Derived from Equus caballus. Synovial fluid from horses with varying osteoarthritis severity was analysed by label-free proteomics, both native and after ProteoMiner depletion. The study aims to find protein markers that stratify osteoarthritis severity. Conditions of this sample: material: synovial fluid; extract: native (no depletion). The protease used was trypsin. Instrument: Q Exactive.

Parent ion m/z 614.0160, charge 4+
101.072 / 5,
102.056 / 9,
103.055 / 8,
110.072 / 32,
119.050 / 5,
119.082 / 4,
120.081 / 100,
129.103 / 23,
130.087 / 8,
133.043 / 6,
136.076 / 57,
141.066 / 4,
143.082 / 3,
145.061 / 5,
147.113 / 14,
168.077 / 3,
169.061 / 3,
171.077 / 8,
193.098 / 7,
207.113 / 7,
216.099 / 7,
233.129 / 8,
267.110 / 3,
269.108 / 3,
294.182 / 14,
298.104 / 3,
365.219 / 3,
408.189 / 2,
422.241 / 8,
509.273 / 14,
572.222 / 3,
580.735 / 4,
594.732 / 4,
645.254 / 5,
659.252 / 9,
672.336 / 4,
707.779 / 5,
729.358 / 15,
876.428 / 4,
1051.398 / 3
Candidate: [Carbamidomethyl]-GTDKC[Carbamidomethyl]AC[Carbamidomethyl]SNHEPYFGYSGAFK (prob. 0.65); else other (prob. 0.35)
Matched peaks: imm(E) (102.056), imm(H) (110.072), imm(F) (120.081), y(1)-H2O (129.103), y(1)-NH3 (130.087), imm(C(cam)) (133.043), imm(Y) (136.076), int(SG) (145.061), y(1) (147.113), b(2) (216.099), int(HE) (267.110), y(2) (294.182), y(3) (365.219), y(4) (422.241), y(5) (509.273), b(10)^2 (594.732), b(11)^2 (659.252), y(6) (672.336), b(12)^2 (707.779), y(7) (729.358), y(8) (876.428), b(9) (1051.398)